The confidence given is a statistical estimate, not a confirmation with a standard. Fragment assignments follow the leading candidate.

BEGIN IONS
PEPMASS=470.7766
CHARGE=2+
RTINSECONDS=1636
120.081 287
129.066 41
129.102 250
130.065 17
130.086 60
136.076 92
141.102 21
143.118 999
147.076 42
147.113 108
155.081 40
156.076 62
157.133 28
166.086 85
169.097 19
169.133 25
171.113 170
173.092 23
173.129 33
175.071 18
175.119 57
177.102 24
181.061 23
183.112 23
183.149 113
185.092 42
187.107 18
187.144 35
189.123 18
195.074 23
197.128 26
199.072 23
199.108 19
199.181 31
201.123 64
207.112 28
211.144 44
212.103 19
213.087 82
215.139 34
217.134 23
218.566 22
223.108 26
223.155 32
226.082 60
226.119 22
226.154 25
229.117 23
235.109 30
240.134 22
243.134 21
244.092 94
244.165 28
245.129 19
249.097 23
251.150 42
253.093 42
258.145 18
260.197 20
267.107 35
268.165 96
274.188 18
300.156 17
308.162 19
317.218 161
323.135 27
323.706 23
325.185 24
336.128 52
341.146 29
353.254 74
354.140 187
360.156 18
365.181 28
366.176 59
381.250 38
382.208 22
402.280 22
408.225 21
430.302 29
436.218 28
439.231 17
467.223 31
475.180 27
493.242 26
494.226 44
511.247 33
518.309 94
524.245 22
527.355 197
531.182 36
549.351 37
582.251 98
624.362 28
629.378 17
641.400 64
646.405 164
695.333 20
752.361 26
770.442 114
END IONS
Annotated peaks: 143.118 a2, 129.102 y1-18, 527.355 y5, 171.113 b2, 317.218 y3, 770.442 y7, 147.113 y1, 268.165 int(PIG), 641.400 y6, 130.086 y1-17, 494.226 b5-17, 381.250 int(PIGI), 511.247 b5, 430.302 y4, 341.146 int(ENP), 323.135 int(ENP-18), 493.242 b5-18, 325.185 int(NPI), 382.208 int(NPIG), 260.197 y2, 300.156 b3
Sequences that fit:
#1 GIENPIGIK (prob. 99%)
Mods: none; Theoretical neutral mass: 939.5389 Da; Precursor mass error: -0.3 ppm; Cleavages seen: 7 of 8; Order not shown by the fragments: G1-I2

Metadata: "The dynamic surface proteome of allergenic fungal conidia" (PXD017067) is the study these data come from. The sample: organism: Alternaria alternata; material: resting conidia. Proteins were proteolysed with trypsin. The peptides were measured on Q Exactive.